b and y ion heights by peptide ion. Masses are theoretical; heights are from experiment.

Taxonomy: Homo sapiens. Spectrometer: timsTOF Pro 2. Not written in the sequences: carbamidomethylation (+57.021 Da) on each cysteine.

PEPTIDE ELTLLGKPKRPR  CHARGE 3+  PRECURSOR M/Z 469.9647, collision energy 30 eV
pico 243.134 intens. 3 = b(2)
pico 272.172 intens. 19 = y(2)
pico 327.214 intens. 28 = y(5)^2+
pico 344.182 intens. 11 = b(3)
pico 391.261 intens. 3 = y(6)^2+
pico 419.772 intens. 46 = y(7)^2+
pico 476.314 intens. 100 = y(8)^2+
pico 532.856 intens. 24 = y(9)^2+
pico 556.368 intens. 7 = y(4)
pico 583.380 intens. 44 = y(10)^2+
pico 617.388 intens. 8 = b(11)^2+
pico 639.922 intens. 9 = y(11)^2+
pico 653.421 intens. 35 = y(5)
pico 781.516 intens. 9 = y(6)
pico 838.537 intens. 3 = y(7)
pico 951.621 intens. 8 = y(8)

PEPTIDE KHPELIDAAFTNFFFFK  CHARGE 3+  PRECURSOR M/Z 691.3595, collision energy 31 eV
pico 266.161 intens. 56 = b(2)
pico 359.716 intens. 62 = b(6)^2+
pico 417.229 intens. 62 = b(7)^2+
pico 425.218 intens. 100 = y(6)^2+
pico 441.250 intens. 35 = y(3)
pico 452.748 intens. 99 = b(8)^2+
pico 488.267 intens. 31 = b(9)^2+
pico 492.257 intens. 53 = b(4)
pico 588.318 intens. 35 = y(4)
pico 605.341 intens. 32 = b(5)
pico 612.325 intens. 51 = b(11)^2+
pico 669.346 intens. 34 = b(12)^2+
pico 718.425 intens. 35 = b(6)
pico 735.386 intens. 69 = y(5)
pico 833.452 intens. 15 = b(7)
pico 849.429 intens. 69 = y(6)
pico 889.949 intens. 37 = b(15)^2+
pico 903.959 intens. 35 = y(15)^2+
pico 904.489 intens. 99 = b(8)
pico 950.477 intens. 78 = y(7)
pico 975.526 intens. 75 = b(9)
pico 1097.546 intens. 81 = y(8)
pico 1168.583 intens. 19 = y(9)
pico 1354.647 intens. 79 = y(11)
pico 1467.731 intens. 60 = y(12)

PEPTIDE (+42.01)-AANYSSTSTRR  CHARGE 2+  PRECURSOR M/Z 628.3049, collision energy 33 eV
pico 299.135 intens. 100 = b(3)
pico 432.268 intens. 66 = y(3)
pico 519.300 intens. 22 = y(4)
pico 549.230 intens. 11 = b(5)
pico 957.475 intens. 23 = y(8)
pico 1081.491 intens. 12 = b(10)

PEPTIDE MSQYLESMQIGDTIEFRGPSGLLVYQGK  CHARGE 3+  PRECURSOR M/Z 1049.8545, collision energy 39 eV
pico 332.193 intens. 45 = y(3)
pico 347.138 intens. 41 = b(3)
pico 495.256 intens. 30 = y(4)
pico 510.202 intens. 74 = b(4)
pico 623.286 intens. 62 = b(5)
pico 637.864 intens. 16 = y(12)^2+
pico 707.409 intens. 49 = y(6)
pico 711.399 intens. 34 = y(13)^2+
pico 752.328 intens. 58 = b(6)
pico 775.920 intens. 14 = y(14)^2+
pico 820.493 intens. 16 = y(7)
pico 832.462 intens. 59 = y(15)^2+
pico 839.360 intens. 58 = b(7)
pico 882.986 intens. 92 = y(16)^2+
pico 940.499 intens. 53 = y(17)^2+
pico 969.010 intens. 100 = y(18)^2+
pico 1025.552 intens. 73 = y(19)^2+
pico 1089.581 intens. 81 = y(20)^2+
pico 1098.459 intens. 45 = b(9)
pico 1155.102 intens. 14 = y(21)^2+
pico 1198.618 intens. 67 = y(22)^2+
pico 1211.543 intens. 47 = b(10)
pico 1263.139 intens. 84 = y(23)^2+
pico 1268.565 intens. 36 = b(11)
pico 1319.681 intens. 75 = y(24)^2+
pico 1401.213 intens. 34 = y(25)^2+
pico 1465.242 intens. 63 = y(26)^2+
pico 1472.715 intens. 15 = b(26)^2+
pico 1508.758 intens. 14 = y(27)^2+